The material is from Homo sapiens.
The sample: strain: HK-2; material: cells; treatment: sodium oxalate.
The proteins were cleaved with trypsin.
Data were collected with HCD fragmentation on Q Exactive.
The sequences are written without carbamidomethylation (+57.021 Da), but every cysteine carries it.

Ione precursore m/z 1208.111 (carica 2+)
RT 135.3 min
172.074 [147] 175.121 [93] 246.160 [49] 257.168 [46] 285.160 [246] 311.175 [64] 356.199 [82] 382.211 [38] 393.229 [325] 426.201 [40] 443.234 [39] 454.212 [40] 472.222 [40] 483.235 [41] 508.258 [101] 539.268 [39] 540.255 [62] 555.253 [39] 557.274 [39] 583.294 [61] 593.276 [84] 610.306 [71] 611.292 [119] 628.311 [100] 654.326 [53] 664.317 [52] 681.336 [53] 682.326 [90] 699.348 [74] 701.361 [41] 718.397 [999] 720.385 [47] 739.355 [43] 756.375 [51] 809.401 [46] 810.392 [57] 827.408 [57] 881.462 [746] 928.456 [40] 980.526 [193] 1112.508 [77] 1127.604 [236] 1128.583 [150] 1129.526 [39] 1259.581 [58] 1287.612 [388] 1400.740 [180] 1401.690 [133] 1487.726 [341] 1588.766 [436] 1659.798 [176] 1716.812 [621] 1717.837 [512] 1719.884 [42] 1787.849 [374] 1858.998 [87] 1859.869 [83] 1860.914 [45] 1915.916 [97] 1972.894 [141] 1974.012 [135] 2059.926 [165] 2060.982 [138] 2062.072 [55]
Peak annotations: 175.121 = y1 +R, 246.160 = y2 +A, 393.229 = y3 +F, 508.258 = y4 +D, 718.397 = y6 +PL, 881.462 = y7 +Y, 980.526 = y8 +V, 1127.604 = y9 +F, 1287.612 = y10 +C, 1400.740 = y11 +L, 1487.726 = y12 +S, 1588.766 = y13 +T, 1659.798 = y14 +A, 1915.916 = y18, 172.074 = b2 +GN, 285.160 = b3 +L, 356.199 = b4 +A, 443.234 = b5 +S, 557.274 = b7 +GG, 628.311 = b8 +A, 699.348 = b9 +A, 756.375 = b10 +G, 827.408 = b11 +A, 928.456 = b12 +T, 1128.583 = b14 +SL, 701.361 = y6-NH3, 426.201 = b5-NH3, 539.268 = b7-H2O, 540.255 = b7-NH3, 610.306 = b8-H2O, 611.292 = b8-NH3, 681.336 = b9-H2O, 682.326 = b9-NH3, 739.355 = b10-NH3, 809.401 = b11-H2O, 810.392 = b11-NH3, 257.168 = a3
Top candidate: GNLASGGAAGATSLCFVYPLDFAR
Match confidence: 99%
Modified residues: only the fixed ones | Monoisotopic mass: 2414.1689 Da | Bonds covered: 21 of 23 | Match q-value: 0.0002 | Measured neutral mass: 2414.207 Da | Termini: one end was not made by the enzyme